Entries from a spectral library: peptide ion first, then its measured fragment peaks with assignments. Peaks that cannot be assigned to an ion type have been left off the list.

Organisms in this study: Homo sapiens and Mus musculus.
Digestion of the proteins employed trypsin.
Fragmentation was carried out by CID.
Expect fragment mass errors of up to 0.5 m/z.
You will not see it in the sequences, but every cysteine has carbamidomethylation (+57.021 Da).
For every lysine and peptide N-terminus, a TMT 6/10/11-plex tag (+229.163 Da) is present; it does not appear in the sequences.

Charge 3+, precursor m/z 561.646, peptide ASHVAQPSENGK
412.31 = 999 b6++
430.87 = 806 y6++
860.41 = 725 y6
823.48 = 571 b6
494.87 = 336 y7++
525.24 = 304 b3
624.28 = 228 b4
695.37 = 214 b5
312.61 = 205 b4++
547.44 = 179 y3
504.37 = 175 b8++
348.30 = 132 b5++
433.29 = 122 y2
861.35 = 119 y6 iso1
571.26 = 91 y9-NH3++ or y9-H2O++
626.03 = 81 b10++
824.50 = 79 b6 iso1
988.51 = 46 y7
696.19 = 46 b5 iso1
842.45 = 45 y6-H2O
548.39 = 39 y3 iso1
507.33 = 36 b3-H2O
P(correct): 0.99

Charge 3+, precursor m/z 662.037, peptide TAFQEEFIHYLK
489.34 = 999 y2
652.50 = 919 y3
748.65 = 728 b10++
789.41 = 502 y4
1195.74 = 416 b8
376.31 = 413 y1
653.50 = 406 y3 iso1
395.24 = 395 y4++
935.48 = 390 b6
667.14 = 366 b9++
1082.55 = 360 b7
790.47 = 224 y4 iso1
490.29 = 212 y2 iso1
806.36 = 211 b5
1196.64 = 185 b8 iso1
525.49 = 172 y6++
804.90 = 155 b11++
468.33 = 152 b6++
1083.60 = 148 b7 iso1
936.62 = 139 b6 iso1
677.32 = 128 b4
451.97 = 116 y5++
589.89 = 95 y7++
902.39 = 95 y5
549.26 = 90 b3
541.98 = 79 b7++
377.36 = 54 y1 iso1
827.65 = 43 y11++
807.31 = 41 b5 iso1
903.43 = 39 y5 iso1
402.32 = 38 b2
792.12 = 33 y10++
P(correct): 0.99

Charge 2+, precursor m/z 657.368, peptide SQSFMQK
648.75 = 999 precursor-H2O++
679.31 = 704 b4
869.43 = 433 y5
635.39 = 422 y3
680.12 = 365 b4 iso1
376.41 = 313 y1
445.31 = 302 b2
417.29 = 286 a2
938.45 = 280 b6
532.16 = 276 b3
997.50 = 268 y6
782.55 = 260 y4
504.34 = 238 y2
810.35 = 222 b5
317.28 = 186 b1
870.27 = 175 y5 iso1
P(correct): 0.99

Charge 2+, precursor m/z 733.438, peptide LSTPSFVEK
935.51 = 999 y6
1123.72 = 496 y8
531.39 = 380 b3
430.45 = 259 b2
724.43 = 248 precursor-H2O++
343.34 = 237 b1
1090.56 = 228 b8
1036.56 = 202 y7
505.40 = 199 y2
376.24 = 192 y1
604.29 = 152 y3
961.62 = 144 b7
715.30 = 142 b5
936.58 = 140 y6 iso1
503.23 = 129 a3
315.32 = 124 a1
513.38 = 118 b3-H2O
487.30 = 96 y2-H2O
862.45 = 78 b6
628.43 = 68 b4
751.49 = 53 y4
412.33 = 41 b2-H2O
1018.61 = 39 y7-H2O
402.24 = 33 a2
716.23 = 33 b5 iso1
917.64 = 27 y6-H2O
697.38 = 26 b5-H2O
377.12 = 24 y1 iso1
P(correct): 0.99

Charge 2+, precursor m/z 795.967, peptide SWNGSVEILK
376.33 = 999 y1
787.14 = 881 precursor-H2O++
1102.54 = 850 b8
989.61 = 835 b7
489.36 = 712 y2
1274.90 = 711 y9
602.44 = 670 y3
731.53 = 631 y4
974.46 = 584 y7
761.37 = 557 b5
1088.48 = 550 y8
860.42 = 542 b6
503.27 = 386 b2
617.37 = 367 b3
1215.68 = 363 b9
713.45 = 250 y4-H2O
1089.52 = 235 y8 iso1
830.45 = 193 y5
1216.55 = 182 b9 iso1
917.65 = 116 y6
475.27 = 104 a2
P(correct): 0.99